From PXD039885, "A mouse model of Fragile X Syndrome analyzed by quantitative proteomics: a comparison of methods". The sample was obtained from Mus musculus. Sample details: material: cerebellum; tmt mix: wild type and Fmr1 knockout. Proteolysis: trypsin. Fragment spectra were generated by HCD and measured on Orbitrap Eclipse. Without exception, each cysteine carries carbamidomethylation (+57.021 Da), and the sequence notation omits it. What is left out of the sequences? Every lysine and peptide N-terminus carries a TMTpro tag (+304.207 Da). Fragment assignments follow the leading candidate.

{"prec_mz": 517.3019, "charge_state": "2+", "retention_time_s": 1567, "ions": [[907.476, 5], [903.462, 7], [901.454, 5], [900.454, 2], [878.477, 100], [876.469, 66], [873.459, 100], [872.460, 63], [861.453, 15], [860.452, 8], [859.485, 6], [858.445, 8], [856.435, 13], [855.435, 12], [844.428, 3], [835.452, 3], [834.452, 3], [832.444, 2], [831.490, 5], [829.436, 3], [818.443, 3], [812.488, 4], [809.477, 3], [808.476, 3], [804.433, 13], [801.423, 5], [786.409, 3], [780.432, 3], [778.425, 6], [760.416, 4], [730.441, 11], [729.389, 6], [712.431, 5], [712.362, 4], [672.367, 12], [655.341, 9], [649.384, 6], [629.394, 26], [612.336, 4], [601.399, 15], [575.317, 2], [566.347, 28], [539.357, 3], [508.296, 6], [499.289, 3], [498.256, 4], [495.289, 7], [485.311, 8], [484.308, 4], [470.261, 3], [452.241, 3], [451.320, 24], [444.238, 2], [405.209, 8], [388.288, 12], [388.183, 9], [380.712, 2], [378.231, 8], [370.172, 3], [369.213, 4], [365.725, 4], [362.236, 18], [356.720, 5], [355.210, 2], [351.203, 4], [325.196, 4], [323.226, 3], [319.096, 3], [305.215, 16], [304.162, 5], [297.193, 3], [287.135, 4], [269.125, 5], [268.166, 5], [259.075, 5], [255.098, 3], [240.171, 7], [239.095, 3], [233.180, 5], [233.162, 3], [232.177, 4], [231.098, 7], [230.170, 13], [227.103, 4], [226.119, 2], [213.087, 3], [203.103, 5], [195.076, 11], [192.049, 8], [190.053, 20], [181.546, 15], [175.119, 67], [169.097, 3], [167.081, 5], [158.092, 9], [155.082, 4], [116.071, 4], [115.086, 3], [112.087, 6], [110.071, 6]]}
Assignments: 175.119 y1+ | 304.162 y2+ | 405.209 y3+ | 575.317 y5+ | 672.367 y6+ | 362.236 b1+ | 629.394 b4+ | 730.441 b5+ | 859.485 b6+ | 158.092 y1-NH3+ | 287.135 y2-NH3+ | 388.183 y3-NH3+ | 655.341 y6-NH3+ | 712.431 b5-H2O+ | 601.399 a4+ | 831.490 a6+ | 508.296 parent-H2O++ | 112.087 R-NH3 immonium | 305.215 intact tag
Match: GPGLTER 45% / GPGITER 45%
Mass alone cannot separate the I and L versions.
Measured neutral mass: 1032.589 Da